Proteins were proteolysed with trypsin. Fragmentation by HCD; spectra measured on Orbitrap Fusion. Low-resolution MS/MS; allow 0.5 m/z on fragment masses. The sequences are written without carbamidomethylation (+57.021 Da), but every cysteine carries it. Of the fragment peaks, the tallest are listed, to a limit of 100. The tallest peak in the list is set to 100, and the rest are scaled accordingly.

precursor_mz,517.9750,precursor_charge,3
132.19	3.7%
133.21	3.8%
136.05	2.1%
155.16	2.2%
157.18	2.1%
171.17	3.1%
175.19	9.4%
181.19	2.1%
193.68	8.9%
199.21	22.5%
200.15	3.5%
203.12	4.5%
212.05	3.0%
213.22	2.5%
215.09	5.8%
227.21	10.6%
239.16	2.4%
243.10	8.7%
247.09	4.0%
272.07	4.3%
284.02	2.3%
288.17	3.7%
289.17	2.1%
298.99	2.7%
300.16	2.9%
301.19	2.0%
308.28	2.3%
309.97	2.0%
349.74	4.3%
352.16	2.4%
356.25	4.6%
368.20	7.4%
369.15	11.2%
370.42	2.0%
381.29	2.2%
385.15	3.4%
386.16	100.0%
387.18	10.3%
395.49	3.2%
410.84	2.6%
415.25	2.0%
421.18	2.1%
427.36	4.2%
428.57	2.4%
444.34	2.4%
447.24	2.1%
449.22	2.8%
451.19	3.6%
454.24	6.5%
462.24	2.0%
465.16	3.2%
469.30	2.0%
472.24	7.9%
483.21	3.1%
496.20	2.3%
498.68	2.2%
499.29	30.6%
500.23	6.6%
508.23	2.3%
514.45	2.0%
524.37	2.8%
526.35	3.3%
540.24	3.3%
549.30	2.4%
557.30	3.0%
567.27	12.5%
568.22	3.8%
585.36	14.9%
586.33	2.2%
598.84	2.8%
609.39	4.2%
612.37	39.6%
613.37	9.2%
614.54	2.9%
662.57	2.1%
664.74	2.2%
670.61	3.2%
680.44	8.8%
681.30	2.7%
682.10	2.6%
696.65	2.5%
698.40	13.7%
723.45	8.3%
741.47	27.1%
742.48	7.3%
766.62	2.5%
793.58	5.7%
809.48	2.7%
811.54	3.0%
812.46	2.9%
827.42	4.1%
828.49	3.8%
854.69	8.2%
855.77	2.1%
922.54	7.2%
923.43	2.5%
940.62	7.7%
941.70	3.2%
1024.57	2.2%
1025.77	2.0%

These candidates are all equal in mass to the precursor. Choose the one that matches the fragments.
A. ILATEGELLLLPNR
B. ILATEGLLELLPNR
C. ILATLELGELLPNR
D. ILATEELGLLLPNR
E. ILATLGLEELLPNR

Choice B, ILATEGLLELLPNR.

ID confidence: very strong, 99%
Ions assigned: 175.19: y1, 386.16: y3, 193.68: y3 2+, 499.29: y4, 612.37: y5, 741.47: y6, 854.69: y7, 1024.57: y9, 227.21: b2, 585.36: b6, 698.40: b7, 811.54: b8, 940.62: b9, 157.18: y1-H2O, 369.15: y3-NH3, 723.45: y6-H2O, 381.29: b4-H2O, 567.27: b6-H2O, 199.21: a2, 680.44: b7-H2O or b13-H2O 2+, 387.18: y3 13C, 500.23: y4 13C, 568.22: b6-H2O 13C, 586.33: b6 13C, 613.37: y5 13C, 742.48: y6 13C, 855.77: y7 13C, 941.70: b9 13C